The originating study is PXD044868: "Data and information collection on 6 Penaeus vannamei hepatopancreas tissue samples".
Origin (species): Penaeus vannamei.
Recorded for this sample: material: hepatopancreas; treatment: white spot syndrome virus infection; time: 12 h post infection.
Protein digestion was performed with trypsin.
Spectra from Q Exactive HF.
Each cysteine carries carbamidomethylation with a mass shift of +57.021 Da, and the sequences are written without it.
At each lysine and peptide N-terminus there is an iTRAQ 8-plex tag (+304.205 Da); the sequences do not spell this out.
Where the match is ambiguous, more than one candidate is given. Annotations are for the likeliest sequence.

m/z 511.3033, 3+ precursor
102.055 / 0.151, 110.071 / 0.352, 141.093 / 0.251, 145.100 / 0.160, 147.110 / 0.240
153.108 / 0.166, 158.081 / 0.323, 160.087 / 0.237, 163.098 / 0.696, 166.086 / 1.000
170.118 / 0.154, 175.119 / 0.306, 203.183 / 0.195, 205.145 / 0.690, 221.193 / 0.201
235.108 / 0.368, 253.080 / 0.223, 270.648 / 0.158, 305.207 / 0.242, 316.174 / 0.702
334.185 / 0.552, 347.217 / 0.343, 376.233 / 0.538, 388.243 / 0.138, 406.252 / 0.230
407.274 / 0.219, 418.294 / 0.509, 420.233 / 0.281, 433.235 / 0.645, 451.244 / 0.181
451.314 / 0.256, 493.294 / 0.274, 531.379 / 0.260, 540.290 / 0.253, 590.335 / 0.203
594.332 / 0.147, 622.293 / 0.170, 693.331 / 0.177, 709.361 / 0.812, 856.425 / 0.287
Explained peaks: 418.294 b1 | 110.071 immonium H | 175.119 y1 | 531.379 b2 | 540.290 y4 | 270.648 y4++ | 102.055 immonium E
Matches:
#1 ILFNSLHVER - 90%
Chemical formula: C63[13C]7H114N19[15N]O18
Calculated mass: 1530.8825 Da
Precursor mass error: +3.6 ppm
Precursor neutral mass: 1530.888 Da
Order taken from the database: F3-L6, H7-E9